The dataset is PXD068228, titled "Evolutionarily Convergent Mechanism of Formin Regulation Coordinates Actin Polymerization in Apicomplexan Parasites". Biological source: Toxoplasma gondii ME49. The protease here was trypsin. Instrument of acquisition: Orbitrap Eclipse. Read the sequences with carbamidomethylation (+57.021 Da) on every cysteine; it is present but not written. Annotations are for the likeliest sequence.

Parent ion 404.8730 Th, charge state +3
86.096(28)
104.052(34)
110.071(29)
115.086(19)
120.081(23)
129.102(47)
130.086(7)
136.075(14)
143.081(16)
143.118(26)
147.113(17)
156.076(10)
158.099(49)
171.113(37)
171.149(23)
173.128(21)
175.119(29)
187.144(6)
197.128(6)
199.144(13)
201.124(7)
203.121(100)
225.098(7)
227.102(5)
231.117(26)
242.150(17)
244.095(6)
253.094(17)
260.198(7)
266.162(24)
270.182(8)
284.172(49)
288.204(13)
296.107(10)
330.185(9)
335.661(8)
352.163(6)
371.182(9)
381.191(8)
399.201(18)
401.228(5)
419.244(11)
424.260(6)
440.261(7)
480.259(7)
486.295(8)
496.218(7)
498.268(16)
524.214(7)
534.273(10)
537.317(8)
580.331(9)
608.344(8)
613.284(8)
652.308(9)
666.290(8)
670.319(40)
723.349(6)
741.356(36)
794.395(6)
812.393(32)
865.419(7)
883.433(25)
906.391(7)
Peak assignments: {"104.052": "imm(M)", "110.071": "imm(H)", "115.086": "internal-AA-CO", "129.102": "y1-H2O+", "130.086": "y1-NH3+", "143.081": "internal-AA", "143.118": "internal-VA-CO", "147.113": "y1+", "171.113": "internal-VA", "171.149": "internal-VV-CO", "199.144": "internal-VV", "203.121": "a2+", "225.098": "internal-DH-CO", "231.117": "b2+", "242.150": "internal-VAA", "244.095": "internal-AGD", "253.094": "internal-DH", "266.162": "y2-H2O+", "270.182": "internal-VVA", "284.172": "y2+", "330.185": "b3+", "335.661": "y6++", "352.163": "internal-VDH", "371.182": "y7++", "381.191": "y3-H2O+", "399.201": "y3+", "401.228": "b4+", "480.259": "y4-H2O+", "498.268": "y4+", "652.308": "y6-H2O+", "670.319": "y6+", "723.349": "y7-H2O+", "741.356": "y7+", "812.393": "y8+", "865.419": "y9-H2O+", "883.433": "y9+"}
Best hit: MVVAAAGDVDHK (prob. 99%)
Elemental formula: C51H85N15O17S
Error: +0.3 ppm
Backbone bonds with an ion: 9 of 11
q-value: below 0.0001
Protein match: Peptidase M16 family potein, putative (TGME49_236210, A0A125YS93)
Protein positions: 251-262
Observed mass: 1211.597 Da